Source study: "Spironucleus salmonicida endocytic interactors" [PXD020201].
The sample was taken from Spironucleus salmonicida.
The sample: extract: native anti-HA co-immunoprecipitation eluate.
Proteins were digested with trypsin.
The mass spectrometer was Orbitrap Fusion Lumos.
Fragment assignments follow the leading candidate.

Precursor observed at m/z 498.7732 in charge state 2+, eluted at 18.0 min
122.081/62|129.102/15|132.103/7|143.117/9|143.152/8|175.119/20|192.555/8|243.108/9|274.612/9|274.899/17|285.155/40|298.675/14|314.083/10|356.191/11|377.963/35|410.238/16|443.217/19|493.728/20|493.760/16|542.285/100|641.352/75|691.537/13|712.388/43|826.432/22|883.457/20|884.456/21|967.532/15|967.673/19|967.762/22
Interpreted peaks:
542.285  y(4)
641.352  y(5)
712.388  y(6)
285.155  b(3)
826.432  y(7)
884.456  y(8) 13C
175.119  y(1)
883.457  y(8)
443.217  y(3)
356.191  b(4)
243.108  int GNA
143.117  a(2)
Best candidate: LGNAVVMHR - confident
Modified residues: none; Elemental formula: C42H73N15O11S; Monoisotopic mass: 995.5335 Da; Error: -1.6 ppm; Matched intensity: 56%; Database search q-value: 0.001; Protein: Ankyrin repeat-containing protein (SS50377_16537, V6LG54); Position in protein: 319-327; Species: Spironucleus salmonicida; Order not fixed by the main ion series: M7-H8